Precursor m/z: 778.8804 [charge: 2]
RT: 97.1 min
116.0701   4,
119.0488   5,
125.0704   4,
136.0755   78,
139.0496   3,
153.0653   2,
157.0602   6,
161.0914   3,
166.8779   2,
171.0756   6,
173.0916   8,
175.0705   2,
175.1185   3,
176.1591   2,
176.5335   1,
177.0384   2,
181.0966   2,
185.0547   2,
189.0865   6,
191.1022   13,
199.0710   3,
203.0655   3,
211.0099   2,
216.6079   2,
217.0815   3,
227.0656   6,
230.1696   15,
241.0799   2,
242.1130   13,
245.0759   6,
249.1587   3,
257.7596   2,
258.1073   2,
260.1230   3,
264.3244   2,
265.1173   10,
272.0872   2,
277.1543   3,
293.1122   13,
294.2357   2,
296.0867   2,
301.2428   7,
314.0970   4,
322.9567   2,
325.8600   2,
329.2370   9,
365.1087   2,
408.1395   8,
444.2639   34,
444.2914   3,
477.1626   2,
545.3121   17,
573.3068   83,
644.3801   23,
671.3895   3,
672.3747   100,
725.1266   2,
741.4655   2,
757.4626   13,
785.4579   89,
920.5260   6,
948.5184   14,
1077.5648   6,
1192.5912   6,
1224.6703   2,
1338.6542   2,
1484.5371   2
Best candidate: [+229.1629]-VDEVLYEDSSTA, 99%
Intensity explained: 87%
Protein: 5-formyltetrahydrofolate cyclo-ligase (MTHFS, P49914)
Location: 192-203
Precursor neutral mass: 1555.746 Da
Annotated peaks:
672.3747 → b4
785.4579 → b5
573.3068 → b3
136.0755 → imm. Y
444.2639 → b2
644.3801 → a4
545.3121 → a3
230.1696 → tag ion
948.5184 → b6
757.4626 → a5
293.1122 → internal-YE
191.1022 → y2
265.1173 → internal-YE-CO
329.2370 → b1
408.1395 → internal-YED
173.0916 → y2-H2O
301.2428 → a1
1077.5648 → b7
157.0602 → internal-SS-H2O
227.0656 → internal-DE-H2O
1192.5912 → b8
245.0759 → internal-DE
920.5260 → a6
171.0756 → internal-ST-H2O
189.0865 → internal-ST
277.1543 → internal-LY
249.1587 → internal-LY-CO
260.1230 → y3-H2O
161.0914 → internal-ST-CO
217.0815 → internal-DE-CO
203.0655 → internal-DS
175.0705 → internal-SS
185.0547 → internal-DS-H2O

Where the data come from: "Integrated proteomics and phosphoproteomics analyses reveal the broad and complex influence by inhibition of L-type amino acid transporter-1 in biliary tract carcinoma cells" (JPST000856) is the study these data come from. Sample organism: Homo sapiens. Sample conditions: strain: KKU-100; material: biliary tract cancer cells; extract: whole proteome. Peptides were generated by digestion with trypsin. Acquisition instrument: Q Exactive.